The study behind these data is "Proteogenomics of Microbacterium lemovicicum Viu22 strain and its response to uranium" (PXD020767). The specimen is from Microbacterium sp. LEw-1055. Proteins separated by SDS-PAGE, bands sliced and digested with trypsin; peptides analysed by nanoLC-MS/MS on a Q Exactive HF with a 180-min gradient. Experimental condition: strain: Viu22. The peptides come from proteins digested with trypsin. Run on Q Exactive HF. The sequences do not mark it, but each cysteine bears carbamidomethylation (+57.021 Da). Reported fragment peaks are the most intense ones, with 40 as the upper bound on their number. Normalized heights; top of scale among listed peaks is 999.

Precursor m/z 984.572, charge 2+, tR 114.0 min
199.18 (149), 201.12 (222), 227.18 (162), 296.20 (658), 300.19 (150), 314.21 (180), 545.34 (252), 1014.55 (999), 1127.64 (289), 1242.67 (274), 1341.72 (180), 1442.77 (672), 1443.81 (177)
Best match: LLSLVTVDLPASVDTGVIR
Assignment confidence: 90%
Modifications: none; Elemental formula: C88H154N22O28; Calculated mass: 1967.1303 Da; Bonds covered: 8 of 18; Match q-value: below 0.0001; Observed mass: 1967.129 Da; Order not fixed by the main ion series: L4-V5, P10-D14, T15-R19
Peak labels:
545.34 y5
1014.55 y10
1127.64 y11
1242.67 y12
1341.72 y13
1442.77 y14
227.18 b2
314.21 b3
296.20 b3-H2O
199.18 a2
201.12 internal LS
300.19 internal SLV